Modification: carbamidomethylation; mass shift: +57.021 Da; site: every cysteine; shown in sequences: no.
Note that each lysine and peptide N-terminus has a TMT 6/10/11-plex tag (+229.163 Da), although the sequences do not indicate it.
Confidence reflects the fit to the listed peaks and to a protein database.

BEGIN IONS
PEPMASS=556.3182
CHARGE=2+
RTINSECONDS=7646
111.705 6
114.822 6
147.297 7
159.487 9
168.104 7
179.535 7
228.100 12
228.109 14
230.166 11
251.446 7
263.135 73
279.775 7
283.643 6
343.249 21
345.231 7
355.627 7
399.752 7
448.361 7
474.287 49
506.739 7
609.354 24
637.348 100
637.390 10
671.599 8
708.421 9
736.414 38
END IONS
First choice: IMYVLPF 0.95
Mods: only the fixed ones
Formula: C53[13C]4H87N8[15N]O11S
Error: -11.8 ppm
Intensity explained: 69%
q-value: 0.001
Order not fixed by the main ion series: P6-F7
Fragment ions: 263.135 y2 | 343.249 b1 | 474.287 b2 | 637.348 b3 | 736.414 b4 | 609.354 a3 | 708.421 a4 | 230.166 cleaved tag

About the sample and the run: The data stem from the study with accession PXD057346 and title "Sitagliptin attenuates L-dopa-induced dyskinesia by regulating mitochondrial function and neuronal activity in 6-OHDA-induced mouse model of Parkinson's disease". organism=Mus musculus. Peptides were generated by digestion with trypsin. MS2 spectra: HCD, acquired on Orbitrap Exploris 240.